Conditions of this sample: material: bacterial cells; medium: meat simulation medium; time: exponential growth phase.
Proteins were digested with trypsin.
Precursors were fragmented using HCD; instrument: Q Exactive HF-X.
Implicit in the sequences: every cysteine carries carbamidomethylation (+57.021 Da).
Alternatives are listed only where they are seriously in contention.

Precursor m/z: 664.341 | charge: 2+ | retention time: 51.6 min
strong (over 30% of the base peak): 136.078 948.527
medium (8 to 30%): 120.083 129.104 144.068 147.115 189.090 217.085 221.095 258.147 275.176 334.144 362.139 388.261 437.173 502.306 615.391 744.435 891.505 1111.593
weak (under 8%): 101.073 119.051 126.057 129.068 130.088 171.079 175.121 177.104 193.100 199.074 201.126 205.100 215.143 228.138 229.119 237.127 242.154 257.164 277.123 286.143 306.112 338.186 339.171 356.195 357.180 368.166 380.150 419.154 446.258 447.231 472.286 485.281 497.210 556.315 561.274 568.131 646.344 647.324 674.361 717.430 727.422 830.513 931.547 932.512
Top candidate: DTYGFEINLQK
Confidence: 99%
PTMs: none; Calculated mass: 1326.6456 Da; Taxon: Carnobacterium maltaromaticum; Neutral mass: 1326.667 Da
Assignments:
m/z 101.073: immonium Q
m/z 120.083: immonium F
m/z 129.104: y1-18
m/z 130.088: y1-17
m/z 136.078: immonium Y
m/z 147.115: y1
m/z 177.104: int(GF-28)
m/z 189.090: a2
m/z 193.100: int(YG-28)
m/z 199.074: b2-18
m/z 205.100: int(GF)
m/z 217.085: b2
m/z 221.095: int(YG)
m/z 228.138: int(IN)
m/z 242.154: int(LQ)
m/z 257.164: y2-18
m/z 258.147: y2-17
m/z 275.176: y2
m/z 277.123: int(FE)
m/z 334.144: int(GFE)
m/z 339.171: int(EIN-18)
m/z 356.195: int(NLQ)
m/z 357.180: int(EIN)
m/z 362.139: b3-18
m/z 368.166: int(YGF)
m/z 380.150: b3
m/z 388.261: y3
m/z 437.173: b4
m/z 446.258: y7(2+)
m/z 447.231: int(GFEI)
m/z 485.281: y4-17
m/z 497.210: int(YGFE)
m/z 502.306: y4
m/z 615.391: y5
m/z 744.435: y6
m/z 891.505: y7
m/z 948.527: y8
m/z 1111.593: y9